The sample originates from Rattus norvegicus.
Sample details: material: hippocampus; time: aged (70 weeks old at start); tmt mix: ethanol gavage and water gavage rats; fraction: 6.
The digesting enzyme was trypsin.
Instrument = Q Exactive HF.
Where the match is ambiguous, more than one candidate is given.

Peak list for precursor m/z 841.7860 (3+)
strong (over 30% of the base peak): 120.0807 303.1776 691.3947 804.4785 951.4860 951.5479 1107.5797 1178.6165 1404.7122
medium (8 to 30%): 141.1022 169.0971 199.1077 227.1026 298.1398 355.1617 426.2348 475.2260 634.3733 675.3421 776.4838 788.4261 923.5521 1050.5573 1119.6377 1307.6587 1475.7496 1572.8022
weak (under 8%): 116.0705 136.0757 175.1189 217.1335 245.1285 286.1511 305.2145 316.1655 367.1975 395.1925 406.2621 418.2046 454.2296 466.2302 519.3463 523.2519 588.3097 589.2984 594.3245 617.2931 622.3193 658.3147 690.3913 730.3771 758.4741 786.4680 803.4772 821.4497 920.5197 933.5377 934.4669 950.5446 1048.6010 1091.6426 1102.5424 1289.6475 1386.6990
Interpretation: [TMTpro]-TLDGLFPAPEAGVYLSLGDQR [0.99]
Formula: C108[13C]7H180N26[15N]2O35
Monoisotopic mass: 2522.3341 Da
Backbone bonds with an ion: 20 of 20
Source protein: Intercellular adhesion molecule 5 (Icam5, D4A435)
Protein positions: 250-270
Specificity: one end was not made by the enzyme
Order taken from the database: none
Labelled peaks: y(1) +R at 175.12, y(2) +Q at 303.18, y(3) +D at 418.20, y(4) +G at 475.23, y(5) +L at 588.31, y(6) +S at 675.34, y(7) +L at 788.43, y(8) +Y at 951.49, y(9) +V at 1050.56, y(10) +G at 1107.58, y(11) +A at 1178.62, y(12) +E at 1307.66, y(13) +P at 1404.71, y(14) +A at 1475.75, y(15) +P at 1572.80, b(1) +[TMTpro]-T at 406.26, b(2) +L at 519.35, b(3) +D at 634.37, b(4) +G at 691.39, b(5) +L at 804.48, b(6) +F at 951.55, b(7) +P at 1048.60, b(8) +A at 1119.64, y(2)-NH3 at 286.15, y(6)-NH3 at 658.31, y(8)-NH3 at 934.47, y(12)-H2O at 1289.65, y(13)-H2O at 1386.70, b(5)-H2O at 786.47, b(6)-H2O at 933.54, a(5) at 776.48, a(6) at 923.55, a(8) at 1091.64, int PA-CO at 141.10, int PA at 169.10, int PE-CO at 199.11, int FP-CO at 217.13, int PE at 227.10, int FP at 245.13, int APE at 298.14, int FPA at 316.17, int PEAG at 355.16, int PAPE at 395.19, int PEAGV at 454.23, int PAPEA at 466.23, int PAPEAG at 523.25, int PEAGVY at 617.29, imm(F) at 120.08, imm(Y) at 136.08, cleaved tag at 305.21